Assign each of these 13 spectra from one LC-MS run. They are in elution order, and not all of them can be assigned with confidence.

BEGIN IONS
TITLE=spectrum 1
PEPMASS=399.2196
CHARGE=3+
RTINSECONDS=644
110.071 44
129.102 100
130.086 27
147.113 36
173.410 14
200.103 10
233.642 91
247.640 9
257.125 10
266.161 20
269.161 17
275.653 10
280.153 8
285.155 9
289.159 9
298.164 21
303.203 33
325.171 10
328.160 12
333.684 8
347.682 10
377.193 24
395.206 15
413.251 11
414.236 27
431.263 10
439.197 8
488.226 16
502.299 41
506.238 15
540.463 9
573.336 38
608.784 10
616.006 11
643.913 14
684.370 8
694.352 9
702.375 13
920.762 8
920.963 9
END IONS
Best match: HKEVEAAQGVK
How sure: 0.99
Alternative assignments: none close
Molecular formula: C51H86N16O17
Theoretical neutral mass: 1194.6357 Da
From protein: Eukaryotic translation initiation factor 5B (EIF5B, O60841)
Position in protein: 922-932
Fragment matches: immonium H at 110.071, y1-18 at 129.102, y1-17 at 130.086, y1 at 147.113, int(AQ) at 200.103, b4^2+ at 247.640, int(AQG) at 257.125, b2 at 266.161, int(QGV) at 285.155, y3 at 303.203, int(AAQG) at 328.160, b6^2+ at 347.682, b3-18 at 377.193, b3 at 395.206, y4-18 at 413.251, y4-17 at 414.236, y4 at 431.263, y5 at 502.299, y6 at 573.336, y7-18 at 684.370, b6 at 694.352, y7 at 702.375

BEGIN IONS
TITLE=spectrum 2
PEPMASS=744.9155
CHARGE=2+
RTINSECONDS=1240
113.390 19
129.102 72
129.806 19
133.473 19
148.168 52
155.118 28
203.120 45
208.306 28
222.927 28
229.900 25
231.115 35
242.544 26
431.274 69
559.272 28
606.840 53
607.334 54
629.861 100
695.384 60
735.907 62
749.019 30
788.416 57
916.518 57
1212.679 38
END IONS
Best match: VMAGTLKLEDKQR
How sure: 0.90
Alternative assignments: none close
Molecular formula: C63H113N19O20S
Theoretical neutral mass: 1487.8130 Da
From protein: Pescadillo homolog (PES1, O00541)
Position in protein: 511-523
Fragment matches: a2 at 203.120, b2 at 231.115, y3 at 431.274, y11^2+ at 629.861, y12^2+ at 695.384, p-18^2+ at 735.907, y6 at 788.416, y7 at 916.518

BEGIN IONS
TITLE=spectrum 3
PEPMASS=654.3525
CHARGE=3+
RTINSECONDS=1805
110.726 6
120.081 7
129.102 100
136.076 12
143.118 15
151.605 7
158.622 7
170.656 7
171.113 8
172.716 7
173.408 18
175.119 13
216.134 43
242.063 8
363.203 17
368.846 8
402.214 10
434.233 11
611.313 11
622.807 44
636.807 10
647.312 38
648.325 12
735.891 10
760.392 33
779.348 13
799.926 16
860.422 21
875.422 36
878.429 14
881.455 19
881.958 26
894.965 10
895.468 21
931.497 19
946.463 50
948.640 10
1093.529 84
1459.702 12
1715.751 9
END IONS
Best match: AKYQYGGLNSGRPVTPPR
How sure: 0.75
Alternative assignments: none close
Fragment matches: immonium Y at 136.076, y1 at 175.119, b3 at 363.203, b12^2+ at 648.325, y14^2+ at 735.891, y15^2+ at 799.926, b8 at 881.455
Likely also present: SKFADLSEAANR, 2+, precursor 654.83. Ions: b2 at 216.134, y6 at 647.312, y7 at 760.392, y8 at 875.422, b8 at 878.429, y9 at 946.463, y10 at 1093.529

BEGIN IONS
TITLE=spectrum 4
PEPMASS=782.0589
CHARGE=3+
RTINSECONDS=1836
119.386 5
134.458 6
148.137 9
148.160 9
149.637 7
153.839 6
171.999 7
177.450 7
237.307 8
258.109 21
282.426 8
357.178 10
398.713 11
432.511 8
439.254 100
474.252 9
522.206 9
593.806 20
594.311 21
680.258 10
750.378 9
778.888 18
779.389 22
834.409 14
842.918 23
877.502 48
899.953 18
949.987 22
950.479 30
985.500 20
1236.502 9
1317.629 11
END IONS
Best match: SSTVATLQGTPDHGDPRTPGPPR
How sure: 0.90
Alternative assignments: none close
Molecular formula: C98H158N32O35
Theoretical neutral mass: 2343.1567 Da
From protein: Mitotic interactor and substrate of PLK1 (MISP, Q8IVT2)
Position in protein: 155-177
Fragment matches: b3-18 at 258.109, b4-18 at 357.178, y8^2+ at 439.254, y11^2+ at 593.806, y11^2+ M+1 at 594.311, y14^2+ at 750.378, y15^2+ at 778.888, y15^2+ M+1 at 779.389, y16-17^2+ at 834.409, y16^2+ at 842.918, y8 at 877.502, y18^2+ at 949.987, y19^2+ at 985.500

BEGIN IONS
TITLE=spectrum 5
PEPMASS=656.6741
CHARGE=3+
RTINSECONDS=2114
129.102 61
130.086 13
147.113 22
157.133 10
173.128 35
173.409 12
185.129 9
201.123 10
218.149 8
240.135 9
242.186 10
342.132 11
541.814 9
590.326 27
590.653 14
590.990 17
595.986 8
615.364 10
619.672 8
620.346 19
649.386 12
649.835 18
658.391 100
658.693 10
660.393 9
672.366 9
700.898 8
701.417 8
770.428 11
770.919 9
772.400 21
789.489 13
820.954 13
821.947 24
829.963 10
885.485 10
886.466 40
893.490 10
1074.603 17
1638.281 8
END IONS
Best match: no peptide assigned

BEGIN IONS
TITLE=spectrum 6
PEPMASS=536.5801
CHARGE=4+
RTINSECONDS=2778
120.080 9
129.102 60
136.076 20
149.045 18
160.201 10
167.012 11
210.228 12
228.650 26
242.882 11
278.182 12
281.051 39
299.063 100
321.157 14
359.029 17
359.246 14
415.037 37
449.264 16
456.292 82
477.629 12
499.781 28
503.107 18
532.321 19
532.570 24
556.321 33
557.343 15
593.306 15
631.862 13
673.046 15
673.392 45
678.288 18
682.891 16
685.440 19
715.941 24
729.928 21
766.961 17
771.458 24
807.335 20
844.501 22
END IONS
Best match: unassigned

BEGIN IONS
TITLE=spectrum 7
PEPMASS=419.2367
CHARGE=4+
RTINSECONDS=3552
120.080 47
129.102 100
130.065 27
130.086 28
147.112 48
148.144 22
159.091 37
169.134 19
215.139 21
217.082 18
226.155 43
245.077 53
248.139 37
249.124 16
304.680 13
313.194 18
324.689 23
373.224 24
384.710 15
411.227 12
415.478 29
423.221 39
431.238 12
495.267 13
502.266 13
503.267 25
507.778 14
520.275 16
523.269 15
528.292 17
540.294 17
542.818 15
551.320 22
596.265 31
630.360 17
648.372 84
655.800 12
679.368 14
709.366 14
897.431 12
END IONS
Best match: not identified

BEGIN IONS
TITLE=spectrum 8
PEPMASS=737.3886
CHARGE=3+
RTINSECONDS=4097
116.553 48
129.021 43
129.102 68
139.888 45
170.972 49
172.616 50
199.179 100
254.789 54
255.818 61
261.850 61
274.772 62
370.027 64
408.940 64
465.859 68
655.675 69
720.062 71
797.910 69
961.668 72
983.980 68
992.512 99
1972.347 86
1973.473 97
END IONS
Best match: unknown

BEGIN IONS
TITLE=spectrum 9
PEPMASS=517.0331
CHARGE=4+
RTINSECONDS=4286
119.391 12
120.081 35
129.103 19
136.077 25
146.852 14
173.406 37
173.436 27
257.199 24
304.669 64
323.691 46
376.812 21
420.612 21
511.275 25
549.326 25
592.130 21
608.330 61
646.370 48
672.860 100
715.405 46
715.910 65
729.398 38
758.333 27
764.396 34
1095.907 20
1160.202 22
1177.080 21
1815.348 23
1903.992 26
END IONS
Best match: [Acetyl]-MDRVTRYPILGIPQAHR
How sure: 0.60
Alternative assignments: none close
Fragment matches: immonium Y at 136.077, y5^2+ at 304.669, y4 at 511.275, y5 at 608.330, b11^2+ at 672.860, b12^2+ at 729.398

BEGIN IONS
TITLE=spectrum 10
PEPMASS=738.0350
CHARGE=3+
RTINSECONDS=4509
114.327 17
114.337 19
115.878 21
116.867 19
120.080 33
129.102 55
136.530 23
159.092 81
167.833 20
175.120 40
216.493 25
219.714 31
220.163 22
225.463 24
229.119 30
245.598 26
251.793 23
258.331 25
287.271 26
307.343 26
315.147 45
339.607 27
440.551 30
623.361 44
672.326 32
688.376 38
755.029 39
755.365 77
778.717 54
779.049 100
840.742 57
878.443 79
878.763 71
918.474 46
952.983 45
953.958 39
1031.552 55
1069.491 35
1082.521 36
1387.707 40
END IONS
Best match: none found

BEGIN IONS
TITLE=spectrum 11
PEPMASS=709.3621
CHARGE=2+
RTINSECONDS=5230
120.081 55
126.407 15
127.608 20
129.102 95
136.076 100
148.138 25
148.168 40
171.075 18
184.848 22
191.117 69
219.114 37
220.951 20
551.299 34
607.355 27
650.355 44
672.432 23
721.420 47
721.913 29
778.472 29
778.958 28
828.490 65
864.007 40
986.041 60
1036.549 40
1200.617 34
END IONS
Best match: AFYGDTLVTGFAR
How sure: 0.75
Alternative assignments: none close
Fragment matches: immonium F at 120.081, immonium Y at 136.076, a2 at 191.117, b2 at 219.114, y5 at 551.299, y6 at 650.355, y10 at 1036.549

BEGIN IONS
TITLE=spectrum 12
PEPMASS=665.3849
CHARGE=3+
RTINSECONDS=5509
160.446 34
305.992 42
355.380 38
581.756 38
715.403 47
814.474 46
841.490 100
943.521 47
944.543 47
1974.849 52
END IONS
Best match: TLRLAGTQPLEVLEAVQR
How sure: 0.60
Alternative assignments: none close
Fragment matches: y6 at 715.403, y7 at 814.474, b8 at 841.490, y8 at 943.521

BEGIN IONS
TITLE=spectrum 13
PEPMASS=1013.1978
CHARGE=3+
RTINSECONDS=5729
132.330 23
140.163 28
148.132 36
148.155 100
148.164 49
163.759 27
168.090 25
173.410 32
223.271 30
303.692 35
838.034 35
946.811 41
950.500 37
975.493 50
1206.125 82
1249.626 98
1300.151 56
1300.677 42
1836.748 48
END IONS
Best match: no confident match

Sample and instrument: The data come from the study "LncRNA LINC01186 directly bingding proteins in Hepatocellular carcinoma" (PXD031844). Sample organism: Homo sapiens. The study asks which proteins bind the long noncoding RNA LINC01186 (SALIS), which promotes hepatocellular carcinoma. In vitro-transcribed full-length LINC01186 RNA and a control EGFP RNA were used to pull down proteins from HepG2 cell lysate, and the bound proteins were identified by LC-MS/MS. RNA pulldown from HepG2 lysate with biotinylated LINC01186 or EGFP RNA; SDS-PAGE, Coomassie staining, in-gel trypsin digestion, ZipTip C18 cleanup; LC-MS/MS on Orbitrap Fusion; Proteome Discoverer 2.1 search. Conditions of this sample: strain: HepG2; material: cell lysate; extract: RNA pulldown, in-gel tryptic digest. Enzymatic digestion was performed using trypsin. Fragmentation by HCD; spectra measured on Orbitrap Fusion.